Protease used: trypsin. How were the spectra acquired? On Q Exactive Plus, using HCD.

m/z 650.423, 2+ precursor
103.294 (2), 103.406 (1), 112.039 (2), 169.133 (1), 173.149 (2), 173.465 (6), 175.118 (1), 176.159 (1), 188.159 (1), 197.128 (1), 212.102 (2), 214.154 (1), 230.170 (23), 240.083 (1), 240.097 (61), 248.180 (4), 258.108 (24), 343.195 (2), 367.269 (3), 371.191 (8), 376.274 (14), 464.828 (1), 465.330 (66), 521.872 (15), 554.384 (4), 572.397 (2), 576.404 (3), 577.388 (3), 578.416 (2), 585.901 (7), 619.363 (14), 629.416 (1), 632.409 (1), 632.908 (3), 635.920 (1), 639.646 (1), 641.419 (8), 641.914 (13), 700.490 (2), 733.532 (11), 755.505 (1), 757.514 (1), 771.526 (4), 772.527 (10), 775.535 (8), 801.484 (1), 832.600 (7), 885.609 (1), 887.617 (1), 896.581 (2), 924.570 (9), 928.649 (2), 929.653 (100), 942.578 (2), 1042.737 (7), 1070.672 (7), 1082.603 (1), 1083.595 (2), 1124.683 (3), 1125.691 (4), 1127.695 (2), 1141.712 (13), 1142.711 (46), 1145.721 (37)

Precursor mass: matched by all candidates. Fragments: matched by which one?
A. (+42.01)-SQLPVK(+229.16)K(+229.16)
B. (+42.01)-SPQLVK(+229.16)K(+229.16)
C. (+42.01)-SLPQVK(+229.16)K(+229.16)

Option A: (+42.01)-SQLPVK(+229.16)K(+229.16). Compare the matched b and y ions: 11 for A, 5 for B and 5 for C.

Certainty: confident, 99%
Peak labels: 376.27 [y1] | 733.53 [y2] | 832.60 [y3] | 929.65 [y4] | 465.33 [y4 2+] | 1042.74 [y5] | 521.87 [y5 2+] | 585.90 [y6 2+] | 258.11 [b2] | 371.19 [b3] | 924.57 [b6] | 577.39 [y6-NH3 2+] | 240.10 [b2-H2O] | 343.20 [a3] | 641.42 [precursor-H2O 2+] | 641.91 [precursor-NH3 2+] | 169.13 [int(PV-CO)] | 197.13 [int(PV)] | 554.38 [int(PVK(+229.16))] | 230.17 [intact tag]